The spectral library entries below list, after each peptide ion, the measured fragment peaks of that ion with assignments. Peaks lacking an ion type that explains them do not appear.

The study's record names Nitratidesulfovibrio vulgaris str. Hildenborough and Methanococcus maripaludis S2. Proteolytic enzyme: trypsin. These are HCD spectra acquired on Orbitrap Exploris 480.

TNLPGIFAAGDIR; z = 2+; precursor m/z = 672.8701
120.081	3	immonium F
129.066	2	int. AG
155.082	9	int. PG
171.113	2	int. GI
175.120	6	y1
188.103	4	a2
198.089	2	b2-H2O
199.072	3	b2-NH3
216.099	85	b2
268.167	9	int. LPG
288.204	34	y2
301.188	2	a3
329.183	12	b3
415.236	2	int. PGIF
460.255	4	y4
466.231	2	b5-NH3
486.271	2	int. PGIFA
508.782	19	y10(2+)
531.292	8	y5
565.328	4	y11(2+)
568.349	2	a6
596.342	2	b6
602.330	14	y6
749.398	31	y7
862.481	6	y8
919.503	17	y9
999.530	2	y10-NH3
1016.556	100	y10
1129.651	4	y11
Probability correct: 0.99